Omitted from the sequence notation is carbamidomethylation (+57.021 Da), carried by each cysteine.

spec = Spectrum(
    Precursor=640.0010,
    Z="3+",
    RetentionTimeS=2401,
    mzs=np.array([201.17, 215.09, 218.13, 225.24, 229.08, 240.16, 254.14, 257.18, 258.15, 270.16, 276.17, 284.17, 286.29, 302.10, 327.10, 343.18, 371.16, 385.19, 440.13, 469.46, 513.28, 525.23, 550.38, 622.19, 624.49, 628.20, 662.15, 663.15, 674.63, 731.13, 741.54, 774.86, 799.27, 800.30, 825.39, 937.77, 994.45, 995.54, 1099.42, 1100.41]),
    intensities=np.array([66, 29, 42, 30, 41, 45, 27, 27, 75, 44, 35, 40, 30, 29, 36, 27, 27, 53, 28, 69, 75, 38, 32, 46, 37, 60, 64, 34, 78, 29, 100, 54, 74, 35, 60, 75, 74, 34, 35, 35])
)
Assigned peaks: y6 (662.15); y7 (799.27); y10 (1099.42); y12 2+ (674.63); y13 2+ (731.13); y14 2+ (774.86); y15 2+ (825.39); b3 (270.16); b4 (371.16); b6 2+ (286.29); y2-H2O (257.18); b5-H2O (440.13); a4 (343.18); y10 2+ or y15 3+ (550.38); y6 isotope (663.15); y7 isotope (800.30)
ID: IGVTSLTFSNVHGCGLQK
Match confidence: 90%
Monoisotopic mass: 1916.9778 Da | Share of listed intensity explained: 36% | Protein's organism: Bacillus subtilis | Precursor neutral mass: 1916.981 Da

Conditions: The origin of the sample is Bacillus subtilis subsp. subtilis NCIB 3610 = ATCC 6051 = DSM 10. The sample: strain: NCIB 3610; material: pellicle biofilm cells; time: 28 h. Protease used: trypsin. The fragmentation method was HCD. Fragment masses are of low resolution, good to about 0.5 m/z.